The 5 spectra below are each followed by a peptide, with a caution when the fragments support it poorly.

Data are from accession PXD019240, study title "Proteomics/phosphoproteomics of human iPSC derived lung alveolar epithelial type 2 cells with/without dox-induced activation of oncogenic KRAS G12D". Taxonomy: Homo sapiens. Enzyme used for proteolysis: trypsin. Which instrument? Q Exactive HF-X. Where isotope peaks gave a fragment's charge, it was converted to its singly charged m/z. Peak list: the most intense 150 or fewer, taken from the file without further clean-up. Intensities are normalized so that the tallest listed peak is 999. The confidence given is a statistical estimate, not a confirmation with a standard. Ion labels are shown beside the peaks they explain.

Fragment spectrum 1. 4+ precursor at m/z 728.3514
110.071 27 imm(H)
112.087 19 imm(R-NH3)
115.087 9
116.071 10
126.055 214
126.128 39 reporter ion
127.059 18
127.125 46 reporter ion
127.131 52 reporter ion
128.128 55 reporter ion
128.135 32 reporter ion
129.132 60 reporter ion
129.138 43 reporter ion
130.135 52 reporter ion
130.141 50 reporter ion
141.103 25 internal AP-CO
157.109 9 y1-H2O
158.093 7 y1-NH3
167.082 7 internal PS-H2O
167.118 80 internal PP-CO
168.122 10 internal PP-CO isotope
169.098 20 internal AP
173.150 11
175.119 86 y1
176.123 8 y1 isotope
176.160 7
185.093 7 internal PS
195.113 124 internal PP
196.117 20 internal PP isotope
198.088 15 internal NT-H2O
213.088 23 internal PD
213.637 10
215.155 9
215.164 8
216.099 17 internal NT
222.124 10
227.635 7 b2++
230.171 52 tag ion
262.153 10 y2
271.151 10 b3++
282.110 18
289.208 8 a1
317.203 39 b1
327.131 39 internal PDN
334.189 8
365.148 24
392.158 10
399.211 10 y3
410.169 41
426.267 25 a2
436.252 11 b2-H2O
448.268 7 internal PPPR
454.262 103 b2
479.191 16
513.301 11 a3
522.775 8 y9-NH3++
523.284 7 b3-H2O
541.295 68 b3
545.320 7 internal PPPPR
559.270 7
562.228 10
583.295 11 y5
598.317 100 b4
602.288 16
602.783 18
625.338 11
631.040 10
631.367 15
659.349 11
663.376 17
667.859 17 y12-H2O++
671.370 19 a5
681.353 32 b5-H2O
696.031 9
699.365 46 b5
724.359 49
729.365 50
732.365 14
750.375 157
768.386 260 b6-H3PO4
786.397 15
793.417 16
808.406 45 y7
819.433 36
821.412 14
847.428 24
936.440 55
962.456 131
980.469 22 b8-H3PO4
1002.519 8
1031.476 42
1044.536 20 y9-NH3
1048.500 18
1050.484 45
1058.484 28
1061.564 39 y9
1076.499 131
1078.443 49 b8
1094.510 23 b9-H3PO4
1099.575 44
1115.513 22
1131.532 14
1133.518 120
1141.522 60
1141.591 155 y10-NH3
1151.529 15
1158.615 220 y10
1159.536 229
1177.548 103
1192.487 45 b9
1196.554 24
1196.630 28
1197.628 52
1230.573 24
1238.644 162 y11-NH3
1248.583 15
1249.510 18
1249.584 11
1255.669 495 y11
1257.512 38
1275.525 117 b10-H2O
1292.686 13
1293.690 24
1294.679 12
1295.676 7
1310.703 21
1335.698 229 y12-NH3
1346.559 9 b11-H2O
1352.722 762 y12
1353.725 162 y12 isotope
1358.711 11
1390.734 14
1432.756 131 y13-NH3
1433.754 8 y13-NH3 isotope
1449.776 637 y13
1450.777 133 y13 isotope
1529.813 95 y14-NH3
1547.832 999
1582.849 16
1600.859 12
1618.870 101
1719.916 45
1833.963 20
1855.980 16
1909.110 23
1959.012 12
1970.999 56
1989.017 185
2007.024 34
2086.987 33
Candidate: [TMT6plex]-SHSGTS[Phospho]PDNTAPPPPPPRPQPSHSR
Conf.: 0.98
Monoisotopic mass: 2909.3773 Da; Precursor mass error: -0.3 ppm

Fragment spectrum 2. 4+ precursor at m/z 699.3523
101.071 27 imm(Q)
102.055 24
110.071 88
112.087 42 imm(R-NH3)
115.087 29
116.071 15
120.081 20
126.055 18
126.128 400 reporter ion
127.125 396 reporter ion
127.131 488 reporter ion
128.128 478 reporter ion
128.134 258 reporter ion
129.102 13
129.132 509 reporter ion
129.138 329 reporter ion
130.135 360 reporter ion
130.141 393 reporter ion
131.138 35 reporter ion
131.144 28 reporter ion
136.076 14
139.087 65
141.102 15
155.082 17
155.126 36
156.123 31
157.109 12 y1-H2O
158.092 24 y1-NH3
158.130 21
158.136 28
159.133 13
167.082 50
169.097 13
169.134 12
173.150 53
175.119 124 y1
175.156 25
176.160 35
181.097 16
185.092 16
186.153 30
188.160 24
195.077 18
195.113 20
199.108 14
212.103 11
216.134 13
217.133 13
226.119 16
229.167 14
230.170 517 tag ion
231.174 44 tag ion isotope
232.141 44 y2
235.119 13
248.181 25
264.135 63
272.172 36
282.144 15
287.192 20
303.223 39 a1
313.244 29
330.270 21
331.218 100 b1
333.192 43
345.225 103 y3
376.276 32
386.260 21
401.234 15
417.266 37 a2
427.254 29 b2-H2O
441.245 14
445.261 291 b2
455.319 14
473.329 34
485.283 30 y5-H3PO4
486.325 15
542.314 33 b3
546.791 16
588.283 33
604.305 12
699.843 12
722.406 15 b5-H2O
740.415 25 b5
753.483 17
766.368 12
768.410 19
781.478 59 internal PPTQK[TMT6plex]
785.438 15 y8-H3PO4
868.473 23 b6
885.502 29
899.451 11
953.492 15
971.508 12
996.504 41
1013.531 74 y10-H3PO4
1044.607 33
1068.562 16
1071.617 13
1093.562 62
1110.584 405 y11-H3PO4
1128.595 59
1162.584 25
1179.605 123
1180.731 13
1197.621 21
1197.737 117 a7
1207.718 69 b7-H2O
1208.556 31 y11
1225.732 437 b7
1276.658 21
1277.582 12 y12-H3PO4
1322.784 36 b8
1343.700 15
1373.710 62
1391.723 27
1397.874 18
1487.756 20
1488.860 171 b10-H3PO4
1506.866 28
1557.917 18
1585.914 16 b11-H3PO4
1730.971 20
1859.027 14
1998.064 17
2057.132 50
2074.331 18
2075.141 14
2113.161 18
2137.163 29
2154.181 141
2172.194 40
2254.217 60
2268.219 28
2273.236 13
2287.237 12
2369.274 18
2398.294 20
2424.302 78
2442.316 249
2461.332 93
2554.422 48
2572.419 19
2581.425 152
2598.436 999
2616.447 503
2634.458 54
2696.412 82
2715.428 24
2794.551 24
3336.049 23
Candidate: [TMT6plex]-TNPPTQK[TMT6plex]PPS[Phospho]PPMSGRGT[Phospho]LGR
Conf.: 0.55
Not ruled out: [TMT6plex]-TNPPTQK[TMT6plex]PPS[Phospho]PPMS[Phospho]GRGTLGR (confidence 0.40)
Too few site-determining ions to place the modification firmly.

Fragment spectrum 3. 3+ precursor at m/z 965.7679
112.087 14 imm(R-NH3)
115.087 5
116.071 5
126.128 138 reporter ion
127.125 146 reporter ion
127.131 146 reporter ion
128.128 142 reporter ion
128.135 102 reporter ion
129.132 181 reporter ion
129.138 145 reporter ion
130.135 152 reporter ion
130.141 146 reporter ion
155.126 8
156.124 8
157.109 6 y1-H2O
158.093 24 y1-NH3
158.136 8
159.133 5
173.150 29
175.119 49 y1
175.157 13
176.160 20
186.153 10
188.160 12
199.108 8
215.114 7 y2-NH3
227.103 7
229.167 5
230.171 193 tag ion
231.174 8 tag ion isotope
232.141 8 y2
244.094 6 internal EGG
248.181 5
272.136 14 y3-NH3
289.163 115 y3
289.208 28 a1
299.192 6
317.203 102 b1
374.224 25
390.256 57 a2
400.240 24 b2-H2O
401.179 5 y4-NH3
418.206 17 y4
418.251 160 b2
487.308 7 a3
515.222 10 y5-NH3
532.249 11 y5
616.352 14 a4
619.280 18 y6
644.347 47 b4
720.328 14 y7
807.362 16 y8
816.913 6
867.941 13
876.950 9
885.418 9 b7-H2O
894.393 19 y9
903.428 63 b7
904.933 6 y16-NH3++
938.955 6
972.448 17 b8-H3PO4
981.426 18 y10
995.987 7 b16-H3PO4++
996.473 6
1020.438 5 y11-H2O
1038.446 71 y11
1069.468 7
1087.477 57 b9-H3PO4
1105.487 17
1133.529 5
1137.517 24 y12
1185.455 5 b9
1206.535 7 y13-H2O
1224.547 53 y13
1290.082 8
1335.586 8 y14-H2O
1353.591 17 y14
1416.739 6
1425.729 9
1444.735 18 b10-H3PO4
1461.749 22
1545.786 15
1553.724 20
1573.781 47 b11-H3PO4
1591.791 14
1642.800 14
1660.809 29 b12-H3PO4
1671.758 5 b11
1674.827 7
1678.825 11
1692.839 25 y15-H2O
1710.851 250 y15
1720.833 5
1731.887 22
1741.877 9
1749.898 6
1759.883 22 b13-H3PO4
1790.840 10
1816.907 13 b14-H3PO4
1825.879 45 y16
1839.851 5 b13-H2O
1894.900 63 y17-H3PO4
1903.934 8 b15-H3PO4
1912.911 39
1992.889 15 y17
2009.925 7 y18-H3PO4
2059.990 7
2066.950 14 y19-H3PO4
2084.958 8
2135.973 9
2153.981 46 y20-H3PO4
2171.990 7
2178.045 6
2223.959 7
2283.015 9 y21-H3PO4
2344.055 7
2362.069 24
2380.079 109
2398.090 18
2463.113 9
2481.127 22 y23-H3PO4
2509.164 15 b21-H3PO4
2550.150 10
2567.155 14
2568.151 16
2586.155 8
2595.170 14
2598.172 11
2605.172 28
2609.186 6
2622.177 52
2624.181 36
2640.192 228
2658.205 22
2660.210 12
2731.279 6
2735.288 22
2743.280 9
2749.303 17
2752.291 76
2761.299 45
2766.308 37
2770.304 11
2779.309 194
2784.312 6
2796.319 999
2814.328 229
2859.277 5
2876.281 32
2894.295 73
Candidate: [TMT6plex]-STPESGDS[Phospho]DK[TMT6plex]ESVGSSSTSNEGGR
Conf.: 0.98
Monoisotopic mass: 2894.2820 Da; Precursor mass error: -0.1 ppm

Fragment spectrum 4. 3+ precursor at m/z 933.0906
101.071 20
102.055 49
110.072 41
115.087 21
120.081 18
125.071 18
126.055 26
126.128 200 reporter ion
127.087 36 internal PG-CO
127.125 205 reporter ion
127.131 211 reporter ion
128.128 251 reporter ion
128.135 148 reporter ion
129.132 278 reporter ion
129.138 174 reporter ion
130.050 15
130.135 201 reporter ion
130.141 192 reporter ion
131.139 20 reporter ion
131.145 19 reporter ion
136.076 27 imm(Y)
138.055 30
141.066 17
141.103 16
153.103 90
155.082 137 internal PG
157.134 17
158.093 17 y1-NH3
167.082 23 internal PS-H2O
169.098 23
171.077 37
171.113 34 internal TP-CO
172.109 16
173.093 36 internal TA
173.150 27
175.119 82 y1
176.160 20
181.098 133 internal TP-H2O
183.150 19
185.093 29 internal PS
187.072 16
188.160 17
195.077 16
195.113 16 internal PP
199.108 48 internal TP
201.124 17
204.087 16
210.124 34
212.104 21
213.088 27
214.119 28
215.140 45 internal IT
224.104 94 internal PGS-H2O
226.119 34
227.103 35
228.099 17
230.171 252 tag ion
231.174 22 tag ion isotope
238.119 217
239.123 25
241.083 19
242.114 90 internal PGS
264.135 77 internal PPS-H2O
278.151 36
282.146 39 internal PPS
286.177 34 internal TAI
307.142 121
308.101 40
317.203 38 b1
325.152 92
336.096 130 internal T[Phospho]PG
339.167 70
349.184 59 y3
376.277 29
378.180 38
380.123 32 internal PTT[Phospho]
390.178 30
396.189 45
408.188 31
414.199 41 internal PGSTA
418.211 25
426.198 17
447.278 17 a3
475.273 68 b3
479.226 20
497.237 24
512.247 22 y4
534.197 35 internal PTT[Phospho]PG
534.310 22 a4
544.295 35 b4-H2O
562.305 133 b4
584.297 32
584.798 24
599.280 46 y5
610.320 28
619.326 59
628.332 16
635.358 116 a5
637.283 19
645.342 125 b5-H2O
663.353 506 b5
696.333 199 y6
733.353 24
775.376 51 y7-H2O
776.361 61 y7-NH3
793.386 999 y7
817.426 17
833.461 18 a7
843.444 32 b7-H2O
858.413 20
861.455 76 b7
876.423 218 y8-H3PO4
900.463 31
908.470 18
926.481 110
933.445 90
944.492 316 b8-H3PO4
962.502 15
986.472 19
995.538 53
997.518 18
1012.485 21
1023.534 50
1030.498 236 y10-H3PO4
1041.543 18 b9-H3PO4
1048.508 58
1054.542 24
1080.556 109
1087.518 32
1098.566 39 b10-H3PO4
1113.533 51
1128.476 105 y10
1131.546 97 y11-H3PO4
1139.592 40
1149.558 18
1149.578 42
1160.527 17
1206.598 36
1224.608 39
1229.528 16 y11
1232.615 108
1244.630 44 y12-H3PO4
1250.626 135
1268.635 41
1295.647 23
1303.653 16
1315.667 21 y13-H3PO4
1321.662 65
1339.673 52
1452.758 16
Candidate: [TMT6plex]-SGTSTPTT[Phospho]PGSTAITPGT[Phospho]PPSYSSR
Conf.: 0.80
Not ruled out: [TMT6plex]-SGTSTPTTPGS[Phospho]TAITPGT[Phospho]PPSYSSR (confidence 0.10); [TMT6plex]-SGTSTPTTPGST[Phospho]AITPGT[Phospho]PPSYSSR (confidence 0.05)
Too few site-determining ions to place the modification firmly.

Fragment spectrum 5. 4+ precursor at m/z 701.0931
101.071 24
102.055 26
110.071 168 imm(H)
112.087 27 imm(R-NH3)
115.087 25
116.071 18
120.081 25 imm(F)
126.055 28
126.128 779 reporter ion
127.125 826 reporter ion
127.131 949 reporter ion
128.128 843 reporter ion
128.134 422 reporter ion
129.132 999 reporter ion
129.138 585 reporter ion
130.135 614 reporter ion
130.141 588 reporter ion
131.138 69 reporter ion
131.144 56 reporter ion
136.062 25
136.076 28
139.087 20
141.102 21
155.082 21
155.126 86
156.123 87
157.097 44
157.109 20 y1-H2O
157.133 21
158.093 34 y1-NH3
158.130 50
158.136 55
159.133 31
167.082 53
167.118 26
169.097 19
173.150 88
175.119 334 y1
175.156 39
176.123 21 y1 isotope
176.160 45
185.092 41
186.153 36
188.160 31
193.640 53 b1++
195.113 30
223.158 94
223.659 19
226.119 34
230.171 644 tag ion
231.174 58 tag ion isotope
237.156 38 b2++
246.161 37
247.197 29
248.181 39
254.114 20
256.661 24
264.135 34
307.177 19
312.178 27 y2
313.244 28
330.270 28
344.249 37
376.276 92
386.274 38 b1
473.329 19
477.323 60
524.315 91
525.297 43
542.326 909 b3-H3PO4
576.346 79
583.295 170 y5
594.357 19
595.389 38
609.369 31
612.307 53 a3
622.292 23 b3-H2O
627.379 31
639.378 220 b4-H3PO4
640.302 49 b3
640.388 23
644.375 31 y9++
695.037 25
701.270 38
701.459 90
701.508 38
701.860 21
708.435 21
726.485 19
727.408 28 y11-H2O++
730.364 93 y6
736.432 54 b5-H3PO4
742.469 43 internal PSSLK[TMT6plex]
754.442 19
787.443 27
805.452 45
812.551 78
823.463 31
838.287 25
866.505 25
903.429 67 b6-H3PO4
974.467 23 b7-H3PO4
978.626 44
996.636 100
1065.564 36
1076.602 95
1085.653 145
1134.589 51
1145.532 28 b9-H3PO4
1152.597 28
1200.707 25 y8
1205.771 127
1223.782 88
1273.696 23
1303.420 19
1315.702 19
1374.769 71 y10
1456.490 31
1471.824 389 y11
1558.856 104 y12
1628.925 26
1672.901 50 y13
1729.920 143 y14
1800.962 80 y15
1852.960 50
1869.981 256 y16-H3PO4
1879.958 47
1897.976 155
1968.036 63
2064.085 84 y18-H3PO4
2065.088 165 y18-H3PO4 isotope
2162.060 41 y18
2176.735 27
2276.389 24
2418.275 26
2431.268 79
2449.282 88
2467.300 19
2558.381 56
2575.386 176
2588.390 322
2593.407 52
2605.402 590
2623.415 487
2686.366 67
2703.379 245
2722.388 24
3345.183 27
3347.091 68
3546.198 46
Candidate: [TMT6plex]-RSS[Phospho]PPS[Phospho]AGNSPSSLK[TMT6plex]FPSSHR
Conf.: 0.95
Monoisotopic mass: 2800.3465 Da; Precursor mass error: -1.1 ppm